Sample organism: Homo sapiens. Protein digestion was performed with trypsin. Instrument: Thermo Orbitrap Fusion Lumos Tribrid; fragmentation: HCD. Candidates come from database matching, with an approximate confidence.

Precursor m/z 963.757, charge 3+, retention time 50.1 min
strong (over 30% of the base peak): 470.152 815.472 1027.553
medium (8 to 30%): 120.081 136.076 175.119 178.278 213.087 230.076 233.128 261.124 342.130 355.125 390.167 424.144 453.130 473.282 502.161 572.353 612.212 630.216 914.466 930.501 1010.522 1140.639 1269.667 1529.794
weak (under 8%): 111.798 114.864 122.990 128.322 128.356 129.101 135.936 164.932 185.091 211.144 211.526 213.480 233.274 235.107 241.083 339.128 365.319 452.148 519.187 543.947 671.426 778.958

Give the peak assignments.
y1 +R at 175.119, y4 +INA at 473.282, y5 +V at 572.353, y6 +V at 671.426, y8 +GS at 815.472, y9 +D at 930.501, y10 +P at 1027.553, y11 +L at 1140.639, y12 +E at 1269.667, y14 +PY at 1529.794, b2 +(pyro)-QE at 241.083, b3 +N at 355.125, b4 +D at 470.152, y10-NH3 at 1010.522, b4-NH3 at 453.130, a2 at 213.087, int. LP at 211.144, int. ND at 230.076, int. PY-CO at 233.128, int. PY at 261.124, int. PDE at 342.130, int. PYE at 390.167, int. PDEC(cam) at 502.161, int. PDEC(cam)Q at 630.216, imm. F at 120.081, imm. Y at 136.076

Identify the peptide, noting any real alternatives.
(pyro)-QENDFNPDEC(cam)QPYELPDGSVVINAR, 99%

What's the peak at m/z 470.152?
m/z 470.152 is identified as b4, representing the first 4 residues (QEND), charge 1+.

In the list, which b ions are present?
b2, b3 and b4.